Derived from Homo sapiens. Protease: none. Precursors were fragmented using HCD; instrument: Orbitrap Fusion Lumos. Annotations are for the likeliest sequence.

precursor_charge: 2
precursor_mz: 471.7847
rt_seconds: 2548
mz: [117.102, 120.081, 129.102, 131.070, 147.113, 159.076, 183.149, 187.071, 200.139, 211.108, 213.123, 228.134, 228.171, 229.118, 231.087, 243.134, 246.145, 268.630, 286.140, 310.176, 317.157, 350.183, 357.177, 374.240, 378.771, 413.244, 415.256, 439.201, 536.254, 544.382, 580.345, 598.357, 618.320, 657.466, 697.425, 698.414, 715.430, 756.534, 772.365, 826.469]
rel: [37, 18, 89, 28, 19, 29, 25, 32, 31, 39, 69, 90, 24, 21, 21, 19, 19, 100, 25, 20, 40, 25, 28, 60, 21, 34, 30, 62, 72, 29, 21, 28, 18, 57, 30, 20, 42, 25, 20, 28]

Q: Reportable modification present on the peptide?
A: Modifications to report: none.

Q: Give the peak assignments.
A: 246.145: y2 +QV, 374.240: y3 +K, 715.430: y6 +ELV, 228.134: b2 +VQ, 357.177: b3 +E, 697.425: b6 +LVK, 413.244: b7++ +Q, 229.118: y2-NH3, 698.414: y6-NH3, 826.469: y7-NH3, 211.108: b2-NH3, 200.139: a2

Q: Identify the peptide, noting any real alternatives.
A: VQELVKQV
Probability: 0.99
Other possibilities: -

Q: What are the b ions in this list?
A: b2, b3, b6 and b7.

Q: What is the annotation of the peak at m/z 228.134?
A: The signal at m/z 228.134 corresponds to b2, namely the first 2 residues (VQ), charge 1+.

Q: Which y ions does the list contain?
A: y2, y3 and y6.